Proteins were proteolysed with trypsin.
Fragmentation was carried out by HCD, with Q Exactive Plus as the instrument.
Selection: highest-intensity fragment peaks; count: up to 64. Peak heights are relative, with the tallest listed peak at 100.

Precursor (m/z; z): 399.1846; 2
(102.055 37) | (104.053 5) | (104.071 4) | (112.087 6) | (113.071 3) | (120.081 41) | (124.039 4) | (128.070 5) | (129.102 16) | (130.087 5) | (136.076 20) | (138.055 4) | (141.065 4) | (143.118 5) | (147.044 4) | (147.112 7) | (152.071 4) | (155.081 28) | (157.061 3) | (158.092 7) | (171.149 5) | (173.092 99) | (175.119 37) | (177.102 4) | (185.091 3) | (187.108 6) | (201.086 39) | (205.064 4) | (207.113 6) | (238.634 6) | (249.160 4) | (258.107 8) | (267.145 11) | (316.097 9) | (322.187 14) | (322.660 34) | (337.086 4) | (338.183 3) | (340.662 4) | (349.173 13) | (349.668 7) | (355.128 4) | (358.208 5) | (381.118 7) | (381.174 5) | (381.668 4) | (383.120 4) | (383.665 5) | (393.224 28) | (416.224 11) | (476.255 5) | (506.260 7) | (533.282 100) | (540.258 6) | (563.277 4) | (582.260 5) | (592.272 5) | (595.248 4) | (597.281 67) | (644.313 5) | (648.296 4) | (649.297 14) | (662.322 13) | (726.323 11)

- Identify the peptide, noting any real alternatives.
  AEGM[Oxidation]AFR, confident

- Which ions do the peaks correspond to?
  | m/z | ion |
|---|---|
| 102.055 | imm E |
| 104.053 | imm M |
| 112.087 | imm R-NH3 |
| 120.081 | imm F |
| 158.092 | y1-NH3 |
| 173.092 | a2 |
| 175.119 | y1 |
| 201.086 | b2 |
| 205.064 | int(GM[Oxidation]) |
| 258.107 | b3 |
| 322.187 | y2 |
| 393.224 | y3 |
| 533.282 | y5-CH4SO |
| 540.258 | y4 |
| 597.281 | y5 |
| 662.322 | y6-CH4SO |
| 726.323 | y6 |